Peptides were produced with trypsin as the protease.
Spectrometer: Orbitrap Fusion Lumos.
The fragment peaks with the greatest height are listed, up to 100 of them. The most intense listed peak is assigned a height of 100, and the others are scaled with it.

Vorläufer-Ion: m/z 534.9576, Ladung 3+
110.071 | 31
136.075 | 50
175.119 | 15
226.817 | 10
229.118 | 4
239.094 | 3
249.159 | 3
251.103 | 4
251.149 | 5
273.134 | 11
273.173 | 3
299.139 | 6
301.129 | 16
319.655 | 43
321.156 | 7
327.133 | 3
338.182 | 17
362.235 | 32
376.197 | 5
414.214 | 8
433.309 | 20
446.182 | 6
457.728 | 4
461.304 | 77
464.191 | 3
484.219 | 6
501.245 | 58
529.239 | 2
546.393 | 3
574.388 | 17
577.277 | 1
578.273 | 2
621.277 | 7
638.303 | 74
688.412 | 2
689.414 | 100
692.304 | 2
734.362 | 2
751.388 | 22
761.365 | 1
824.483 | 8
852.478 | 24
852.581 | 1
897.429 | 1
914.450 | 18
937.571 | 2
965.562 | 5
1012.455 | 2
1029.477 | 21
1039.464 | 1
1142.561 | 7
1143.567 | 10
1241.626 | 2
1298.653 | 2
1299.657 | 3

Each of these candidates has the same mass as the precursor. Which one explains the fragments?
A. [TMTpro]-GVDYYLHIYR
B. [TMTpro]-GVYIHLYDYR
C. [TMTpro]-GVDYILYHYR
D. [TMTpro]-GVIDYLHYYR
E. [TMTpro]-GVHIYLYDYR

D, [TMTpro]-GVIDYLHYYR. Matched b and y fragment ions: 6 for A, 6 for B, 12 for C, 18 for D and 6 for E.

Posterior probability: 0.99
Fragment annotation: 689.414: b4+ | 461.304: b2+ | 638.303: y4+ | 501.245: y3+ | 136.075: immonium Y | 319.655: y4++ | 362.235: b1+ | 110.071: immonium H | 852.478: b5+ | 751.388: y5+ | 1029.477: y7+ | 433.309: a2+ | 914.450: y6+ | 574.388: b3+ | 338.182: y2+ | 301.129: int. HY | 175.119: y1+ | 273.134: int. HY-CO | 1143.567: y8+ 13C | 824.483: a5+ | 414.214: int. YLH | 621.277: y4-NH3+ | 1142.561: y8+ | 321.156: y2-NH3+ | 484.219: y3-NH3+ | 299.139: int. YY-CO | 251.149: int. LH | 965.562: b6+ | 376.197: y5++ | 229.118: int. ID | 457.728: y6++ | 464.191: int. HYY | 327.133: int. YY | 546.393: a3+ | 1241.626: y9+ | 529.239: int. DYLH | 734.362: y5-NH3+ | 1012.455: y7-NH3+ | 937.571: a6+ | 577.277: int. YLHY | 897.429: y6-NH3+